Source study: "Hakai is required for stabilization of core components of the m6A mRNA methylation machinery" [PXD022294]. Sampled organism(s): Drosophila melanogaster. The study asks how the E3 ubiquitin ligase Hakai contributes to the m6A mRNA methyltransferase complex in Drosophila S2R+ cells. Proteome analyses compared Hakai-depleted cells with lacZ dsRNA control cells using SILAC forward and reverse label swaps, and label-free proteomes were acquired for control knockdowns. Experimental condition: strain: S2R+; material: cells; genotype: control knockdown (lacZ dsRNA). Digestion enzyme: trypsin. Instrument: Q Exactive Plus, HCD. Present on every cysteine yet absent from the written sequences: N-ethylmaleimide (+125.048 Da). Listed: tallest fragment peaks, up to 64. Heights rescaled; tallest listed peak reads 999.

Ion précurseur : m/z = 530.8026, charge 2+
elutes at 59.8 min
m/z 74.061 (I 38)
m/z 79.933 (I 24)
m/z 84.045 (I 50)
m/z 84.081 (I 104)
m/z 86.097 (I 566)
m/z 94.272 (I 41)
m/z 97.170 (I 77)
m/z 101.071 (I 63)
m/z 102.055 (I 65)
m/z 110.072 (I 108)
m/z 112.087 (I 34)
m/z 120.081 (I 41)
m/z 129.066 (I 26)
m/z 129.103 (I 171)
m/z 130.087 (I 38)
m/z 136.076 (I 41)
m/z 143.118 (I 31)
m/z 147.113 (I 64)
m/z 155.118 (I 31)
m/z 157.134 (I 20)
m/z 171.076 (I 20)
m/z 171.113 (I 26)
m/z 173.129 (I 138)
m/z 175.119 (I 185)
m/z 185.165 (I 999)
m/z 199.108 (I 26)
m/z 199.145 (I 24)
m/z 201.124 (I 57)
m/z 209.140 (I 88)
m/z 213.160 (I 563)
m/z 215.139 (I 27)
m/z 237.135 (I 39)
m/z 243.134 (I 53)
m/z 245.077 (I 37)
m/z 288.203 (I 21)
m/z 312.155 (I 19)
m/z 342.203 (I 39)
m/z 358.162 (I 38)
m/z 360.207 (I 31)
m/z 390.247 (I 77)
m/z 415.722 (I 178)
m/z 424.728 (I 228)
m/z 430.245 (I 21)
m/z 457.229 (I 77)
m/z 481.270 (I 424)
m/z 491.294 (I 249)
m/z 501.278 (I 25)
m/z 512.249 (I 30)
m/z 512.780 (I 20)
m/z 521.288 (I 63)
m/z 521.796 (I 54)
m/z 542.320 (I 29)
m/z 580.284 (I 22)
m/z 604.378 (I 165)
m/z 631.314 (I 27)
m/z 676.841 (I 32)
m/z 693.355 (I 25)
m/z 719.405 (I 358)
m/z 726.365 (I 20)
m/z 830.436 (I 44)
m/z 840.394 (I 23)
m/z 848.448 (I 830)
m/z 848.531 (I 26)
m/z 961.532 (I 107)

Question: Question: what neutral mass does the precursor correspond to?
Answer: 1059.591 Da = 2 × (m/z − 1.00728).

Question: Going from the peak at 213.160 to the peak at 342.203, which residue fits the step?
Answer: Observed difference: 129.043. Matching residue: glutamate (E). Residue mass: 129.043.

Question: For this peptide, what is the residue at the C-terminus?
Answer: R = arginine.

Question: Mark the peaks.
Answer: 74.061 (T immonium), 84.045 (E-18 immonium), 84.081 (K-17 immonium), 86.097 (L/I immonium), 102.055 (E immonium), 112.087 (R-17 immonium), 175.119 (y1), 185.165 (a2), 213.160 (b2), 215.139 (IT internal), 243.134 (LE internal), 245.077 (ED internal), 342.203 (b3), 358.162 (LED internal), 360.207 (y6(2+)), 390.247 (y3), 415.722 (y7-18(2+)), 424.728 (y7(2+)), 457.229 (b4), 481.270 (y8(2+)), 491.294 (y4), 521.796 (precursor-18(2+)), 604.378 (y5), 719.405 (y6), 830.436 (y7-18), 848.448 (y7), 961.532 (y8)

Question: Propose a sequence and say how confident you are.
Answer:
1. VLEDITSKR (99%)

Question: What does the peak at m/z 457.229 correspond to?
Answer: m/z 457.229 represents b4, namely the first 4 residues (VLED), charge 1+.

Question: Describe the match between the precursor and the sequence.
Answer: The calculated m/z is 530.8035, so the error is -1.7 ppm.